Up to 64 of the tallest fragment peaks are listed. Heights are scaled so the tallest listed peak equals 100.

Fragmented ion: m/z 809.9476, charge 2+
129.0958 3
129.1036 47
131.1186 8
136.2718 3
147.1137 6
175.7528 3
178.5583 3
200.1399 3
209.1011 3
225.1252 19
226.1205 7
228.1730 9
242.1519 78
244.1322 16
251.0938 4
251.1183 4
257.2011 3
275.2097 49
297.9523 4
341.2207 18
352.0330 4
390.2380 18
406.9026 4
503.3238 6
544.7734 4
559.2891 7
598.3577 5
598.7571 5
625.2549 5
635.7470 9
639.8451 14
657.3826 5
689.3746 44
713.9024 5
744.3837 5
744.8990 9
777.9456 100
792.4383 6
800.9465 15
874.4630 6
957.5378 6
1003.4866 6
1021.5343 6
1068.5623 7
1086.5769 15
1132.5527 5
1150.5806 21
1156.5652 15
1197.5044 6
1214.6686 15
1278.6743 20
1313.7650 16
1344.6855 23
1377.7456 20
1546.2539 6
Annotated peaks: 147.1137 y1+, 275.2097 y2+, 390.2380 y3+, 503.3238 y4+, 1021.5343 y8+, 1150.5806 y9+, 1278.6743 y10+, 639.8451 y10++, 1377.7456 y11+, 689.3746 y11++, 242.1519 b2+, 341.2207 b3+, 598.3577 b5+, 1003.4866 b8+, 1344.6855 b11+, 129.1036 y1-H2O+, 257.2011 y2-H2O+, 957.5378 y8-CH4SO+, 1086.5769 y9-CH4SO+, 1214.6686 y10-CH4SO+, 744.8990 y12-NH3++, 225.1252 b2-NH3+, 777.9456 precursor-CH4SO++, 800.9465 precursor-H2O++, 228.1730 internal VK, 244.1322 internal DK
Match: IQVKEM[Oxidation]EELLDKK
Probability correct: 0.99
Modifications: oxidation on M6; Residues whose order the peaks leave open: I1-Q2, M6-E8

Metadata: The sample analysed here came from Homo sapiens. Digestion was done with trypsin. Ion dissociation was performed by HCD.